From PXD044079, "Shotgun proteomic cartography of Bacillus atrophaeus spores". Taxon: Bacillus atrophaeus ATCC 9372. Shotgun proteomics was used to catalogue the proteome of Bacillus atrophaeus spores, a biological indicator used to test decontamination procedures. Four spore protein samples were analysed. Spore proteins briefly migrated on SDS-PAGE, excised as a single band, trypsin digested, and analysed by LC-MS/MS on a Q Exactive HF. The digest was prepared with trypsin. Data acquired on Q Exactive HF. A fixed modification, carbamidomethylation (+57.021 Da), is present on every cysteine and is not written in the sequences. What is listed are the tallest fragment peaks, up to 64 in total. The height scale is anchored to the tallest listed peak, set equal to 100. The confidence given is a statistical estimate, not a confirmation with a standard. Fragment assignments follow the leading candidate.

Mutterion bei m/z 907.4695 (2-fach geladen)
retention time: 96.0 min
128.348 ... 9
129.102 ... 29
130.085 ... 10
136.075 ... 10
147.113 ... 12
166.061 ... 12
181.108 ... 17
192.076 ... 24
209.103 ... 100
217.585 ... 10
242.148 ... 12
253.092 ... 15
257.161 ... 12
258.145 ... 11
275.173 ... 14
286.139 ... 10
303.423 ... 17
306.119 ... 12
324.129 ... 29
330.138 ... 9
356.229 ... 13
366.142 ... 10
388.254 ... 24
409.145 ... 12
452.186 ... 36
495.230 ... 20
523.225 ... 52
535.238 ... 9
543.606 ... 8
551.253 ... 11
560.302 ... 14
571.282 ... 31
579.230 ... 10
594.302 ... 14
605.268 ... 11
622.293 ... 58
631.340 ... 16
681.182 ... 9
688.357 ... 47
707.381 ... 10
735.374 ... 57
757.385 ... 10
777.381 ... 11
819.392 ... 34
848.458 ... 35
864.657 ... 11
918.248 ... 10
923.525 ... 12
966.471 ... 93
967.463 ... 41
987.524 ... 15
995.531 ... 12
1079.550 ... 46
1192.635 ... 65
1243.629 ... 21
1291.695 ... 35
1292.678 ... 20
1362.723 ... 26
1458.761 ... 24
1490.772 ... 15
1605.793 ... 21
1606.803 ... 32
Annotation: y1 (147.113), y2 (275.173), y3 (388.254), y5 (560.302), y6 (631.340), y7 (688.357), y8 (819.392), y9 (966.471), y10 (1079.550), y11 (1192.635), y12 (1291.695), y13 (1362.723), b2 (209.103), b3 (324.129), b4 (452.186), b5 (523.225), b6 (622.293), b7 (735.374), b8 (848.458), b9 (995.531), y1-H2O (129.102), y1-NH3 (130.085), y2-H2O (257.161), y2-NH3 (258.145), b3-H2O (306.119), b6-NH3 (605.268), a2 (181.108), a5 (495.230), a7 (707.381), internal IQ (242.148), internal HD (253.092), internal GDI (286.139)
Rank 1: AHDQAVLIFMGAGDIQK
Match confidence: secure
Next best: none
Protein: UDP-N-acetylmuramate--L-alanine ligase (murC, A0ABM5LZY5) | Protein positions: 406-422 | Protein's organism: Bacillus atrophaeus | Measured neutral mass: 1812.924 Da | Order taken from the database: A1-H2, G13-D14